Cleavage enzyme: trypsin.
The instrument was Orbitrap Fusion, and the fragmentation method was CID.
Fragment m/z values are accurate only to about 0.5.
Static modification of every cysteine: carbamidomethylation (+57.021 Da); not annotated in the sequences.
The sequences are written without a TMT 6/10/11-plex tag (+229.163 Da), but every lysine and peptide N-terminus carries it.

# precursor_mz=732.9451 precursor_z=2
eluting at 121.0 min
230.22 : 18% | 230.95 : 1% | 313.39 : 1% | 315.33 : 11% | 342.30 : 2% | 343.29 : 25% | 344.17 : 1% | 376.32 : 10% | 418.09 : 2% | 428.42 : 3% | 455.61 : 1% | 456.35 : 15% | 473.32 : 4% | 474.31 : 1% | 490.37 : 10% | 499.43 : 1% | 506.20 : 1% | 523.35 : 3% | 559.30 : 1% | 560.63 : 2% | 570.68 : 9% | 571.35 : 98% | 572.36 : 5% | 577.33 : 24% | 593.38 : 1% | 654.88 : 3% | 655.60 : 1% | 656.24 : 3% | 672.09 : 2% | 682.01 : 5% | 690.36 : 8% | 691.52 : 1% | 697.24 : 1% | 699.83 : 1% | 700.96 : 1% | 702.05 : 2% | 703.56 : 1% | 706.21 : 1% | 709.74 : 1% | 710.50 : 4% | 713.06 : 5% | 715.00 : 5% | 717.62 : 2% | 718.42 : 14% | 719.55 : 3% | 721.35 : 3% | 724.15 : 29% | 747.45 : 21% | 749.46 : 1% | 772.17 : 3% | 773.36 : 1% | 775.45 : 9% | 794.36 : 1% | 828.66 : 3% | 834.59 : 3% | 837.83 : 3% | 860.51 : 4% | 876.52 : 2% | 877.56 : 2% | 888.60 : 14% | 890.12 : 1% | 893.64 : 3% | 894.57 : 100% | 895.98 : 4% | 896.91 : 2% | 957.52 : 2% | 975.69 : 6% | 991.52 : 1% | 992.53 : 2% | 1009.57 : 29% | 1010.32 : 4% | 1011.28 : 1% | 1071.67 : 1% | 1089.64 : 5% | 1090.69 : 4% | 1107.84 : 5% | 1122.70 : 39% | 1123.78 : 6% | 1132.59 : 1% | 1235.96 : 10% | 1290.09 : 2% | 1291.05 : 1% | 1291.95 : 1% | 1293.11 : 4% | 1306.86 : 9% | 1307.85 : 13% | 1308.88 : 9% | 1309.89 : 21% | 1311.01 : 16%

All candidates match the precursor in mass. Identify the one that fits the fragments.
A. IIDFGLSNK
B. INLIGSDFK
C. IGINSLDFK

Answer: A

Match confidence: 0.99
Interpreted peaks:
315.33 → a1+
343.29 → b1+
376.32 → y1+
428.42 → a2+
456.35 → b2+
473.32 → y2-NH3+
474.31 → y2-NH3+ M+1
490.37 → y2+
571.35 → b3+
572.36 → b3+ M+1
577.33 → y3+
690.36 → y4+
691.52 → y4+ M+1
718.42 → b4+
719.55 → b4+ M+1
724.15 → parent-H2O++
747.45 → y5+
775.45 → b5+
860.51 → a6+
877.56 → y6-NH3+
888.60 → b6+
894.57 → y6+
957.52 → b7-H2O+
975.69 → b7+
992.53 → y7-NH3+
1009.57 → y7+
1089.64 → b8+
1090.69 → b8+ M+1
1122.70 → y8+
1123.78 → y8+ M+1